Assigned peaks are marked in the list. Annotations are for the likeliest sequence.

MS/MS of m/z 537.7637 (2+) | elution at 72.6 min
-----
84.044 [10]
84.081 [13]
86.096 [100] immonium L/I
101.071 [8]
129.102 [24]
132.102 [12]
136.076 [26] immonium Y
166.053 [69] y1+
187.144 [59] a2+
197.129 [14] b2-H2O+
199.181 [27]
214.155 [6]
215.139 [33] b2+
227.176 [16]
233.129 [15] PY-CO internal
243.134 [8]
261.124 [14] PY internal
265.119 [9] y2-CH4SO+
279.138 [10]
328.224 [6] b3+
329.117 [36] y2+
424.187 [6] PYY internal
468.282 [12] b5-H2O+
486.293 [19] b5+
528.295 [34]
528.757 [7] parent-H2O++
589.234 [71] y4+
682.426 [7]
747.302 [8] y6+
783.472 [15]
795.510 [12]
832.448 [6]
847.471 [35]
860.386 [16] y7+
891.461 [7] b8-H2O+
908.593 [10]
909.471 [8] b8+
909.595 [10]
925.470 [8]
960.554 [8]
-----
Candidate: TLIGTPYYM[+15.9949] (confident)
Mods: oxidation on M9
Theoretical neutral mass: 1073.5103 Da
Error: +2.3 ppm
Backbone bonds with an ion: 5 of 8
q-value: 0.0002
Protein's organism: Homo sapiens
Observed mass: 1073.513 Da
Order not fixed by the main ion series: T1-L2, G4-T5, P6-Y7
Looks chimeric with: ILADRILLM[+15.9949], 2+, precursor 537.32. Ions: b2+ 227.176, y2+ 279.138, b6+ 682.426, b7+ 795.510, y7+ 847.471, b8+ 908.593, y8+ 960.554

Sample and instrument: Derived from Homo sapiens. No protease step here; the peptides were measured undigested. Instrument: Orbitrap Fusion (fragmentation by HCD).